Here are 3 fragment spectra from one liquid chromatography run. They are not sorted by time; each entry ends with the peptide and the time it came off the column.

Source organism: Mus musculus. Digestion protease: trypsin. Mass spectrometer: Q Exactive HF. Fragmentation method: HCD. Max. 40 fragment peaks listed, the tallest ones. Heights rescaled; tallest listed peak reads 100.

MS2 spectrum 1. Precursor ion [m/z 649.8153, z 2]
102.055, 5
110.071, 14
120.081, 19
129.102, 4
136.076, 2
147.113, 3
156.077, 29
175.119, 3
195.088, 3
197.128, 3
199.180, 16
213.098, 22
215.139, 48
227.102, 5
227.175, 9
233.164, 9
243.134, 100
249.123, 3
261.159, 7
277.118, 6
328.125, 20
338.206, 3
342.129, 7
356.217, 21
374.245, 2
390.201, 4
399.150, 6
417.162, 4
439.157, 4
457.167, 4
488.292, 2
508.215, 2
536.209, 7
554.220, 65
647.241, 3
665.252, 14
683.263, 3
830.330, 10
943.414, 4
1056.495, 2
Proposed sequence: LELLFEPEDGH (confident)
Peaks accounted for: 243.13: b2, 554.22: y5, 215.14: a2, 156.08: y1, 213.10: y2, 356.22: b3, 328.13: y3, 120.08: imm F, 199.18: int LL-CO, 110.07: imm H, 665.25: y6-H2O, 830.33: y7, 227.18: int LL, 233.16: int LF-CO, 342.13: int PED, 536.21: y5-H2O, 261.16: int LF, 399.15: int PEDG, 277.12: int FE, 227.10: int EP, 102.06: imm E, 390.20: int LFE, 943.41: y8, 439.16: y4-H2O, 457.17: y4, 249.12: int FE-CO, 683.26: y6, 195.09: y2-H2O, 338.21: b3-H2O, 374.25: int LLF, 1056.50: y9
RT (min): 24.4

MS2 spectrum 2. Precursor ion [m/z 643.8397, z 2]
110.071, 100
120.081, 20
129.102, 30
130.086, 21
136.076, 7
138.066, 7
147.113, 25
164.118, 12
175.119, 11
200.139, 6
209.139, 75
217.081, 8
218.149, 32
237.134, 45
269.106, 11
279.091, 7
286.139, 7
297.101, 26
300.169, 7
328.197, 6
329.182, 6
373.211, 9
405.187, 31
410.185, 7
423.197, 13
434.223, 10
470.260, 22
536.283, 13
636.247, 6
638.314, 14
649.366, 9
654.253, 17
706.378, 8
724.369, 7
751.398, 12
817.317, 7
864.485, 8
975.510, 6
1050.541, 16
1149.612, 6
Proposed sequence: HVE(+57.02)ILGFSEAK (fairly confident)
Peaks accounted for: 110.07: imm H, 209.14: a2, 237.13: b2, 218.15: y2, 405.19: b3-H2O, 129.10: y1-H2O, 147.11: y1, 470.26: int E(+57.02)ILG, 130.09: y1-NH3, 120.08: imm F, 1050.54: y9, 638.31: y6, 536.28: b4, 423.20: b3, 751.40: y7, 434.22: y4, 649.37: b5, 217.08: int SE, 864.49: y8, 286.14: int VE(+57.02), 200.14: y2-H2O, 329.18: y3-H2O, 1149.61: y10
RT (min): 19.0

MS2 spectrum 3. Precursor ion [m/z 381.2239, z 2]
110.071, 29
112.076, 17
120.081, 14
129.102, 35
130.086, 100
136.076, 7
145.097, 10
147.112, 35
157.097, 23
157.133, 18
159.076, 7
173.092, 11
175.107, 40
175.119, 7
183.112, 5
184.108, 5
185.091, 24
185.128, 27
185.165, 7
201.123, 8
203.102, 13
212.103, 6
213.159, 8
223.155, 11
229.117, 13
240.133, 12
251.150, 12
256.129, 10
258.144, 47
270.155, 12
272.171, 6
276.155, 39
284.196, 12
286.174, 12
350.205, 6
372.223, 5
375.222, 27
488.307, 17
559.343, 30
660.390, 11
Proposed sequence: TTALLDK (confident)
Peaks accounted for: 130.09: y1-NH3, 175.11: a2, 147.11: y1, 129.10: y1-H2O, 559.34: y5, 375.22: y3, 185.13: int AL, 185.09: b2-H2O, 157.13: int AL-CO, 488.31: y4, 203.10: b2, 229.12: int LD, 286.17: int TAL, 660.39: y6, 173.09: int TA, 256.13: b3-H2O, 145.10: int TA-CO, 201.12: int LD-CO
RT (min): 11.9